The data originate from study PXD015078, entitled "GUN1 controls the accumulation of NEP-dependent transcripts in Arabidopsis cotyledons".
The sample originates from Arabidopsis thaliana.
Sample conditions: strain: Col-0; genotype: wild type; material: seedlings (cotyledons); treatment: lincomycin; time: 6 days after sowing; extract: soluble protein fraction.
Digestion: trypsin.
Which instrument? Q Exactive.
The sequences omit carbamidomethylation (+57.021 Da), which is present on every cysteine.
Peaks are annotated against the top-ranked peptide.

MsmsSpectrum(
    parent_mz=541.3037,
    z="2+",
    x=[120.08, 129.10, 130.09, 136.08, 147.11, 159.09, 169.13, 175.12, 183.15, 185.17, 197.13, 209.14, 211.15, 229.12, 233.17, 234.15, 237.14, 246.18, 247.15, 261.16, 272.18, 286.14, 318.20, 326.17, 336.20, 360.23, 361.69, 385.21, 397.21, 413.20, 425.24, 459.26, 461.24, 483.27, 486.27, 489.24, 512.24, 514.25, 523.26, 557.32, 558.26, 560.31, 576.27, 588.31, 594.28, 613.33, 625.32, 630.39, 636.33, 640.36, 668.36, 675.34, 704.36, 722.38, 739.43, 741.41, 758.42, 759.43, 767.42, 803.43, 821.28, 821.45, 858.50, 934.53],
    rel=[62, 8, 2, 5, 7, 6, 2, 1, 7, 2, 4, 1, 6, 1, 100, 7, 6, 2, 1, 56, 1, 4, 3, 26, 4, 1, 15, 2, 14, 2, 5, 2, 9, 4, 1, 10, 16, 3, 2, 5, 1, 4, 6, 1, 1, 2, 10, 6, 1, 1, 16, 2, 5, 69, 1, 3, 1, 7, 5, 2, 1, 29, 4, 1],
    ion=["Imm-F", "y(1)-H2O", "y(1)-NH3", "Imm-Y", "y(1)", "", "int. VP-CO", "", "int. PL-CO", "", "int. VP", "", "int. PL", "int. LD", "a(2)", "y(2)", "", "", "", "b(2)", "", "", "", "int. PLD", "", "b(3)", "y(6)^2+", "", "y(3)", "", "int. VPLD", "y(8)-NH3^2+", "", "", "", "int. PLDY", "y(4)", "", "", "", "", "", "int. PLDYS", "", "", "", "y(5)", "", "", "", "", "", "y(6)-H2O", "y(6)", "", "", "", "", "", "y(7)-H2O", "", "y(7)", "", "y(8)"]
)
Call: FIVPLDYSK (high)
Calculated mass: 1080.5855 Da
Mass error: +6.7 ppm
Intensity explained: 80%
Cleavages seen: 8 of 8
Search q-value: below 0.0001
Neutral mass: 1080.593 Da
Order not fixed by the main ion series: none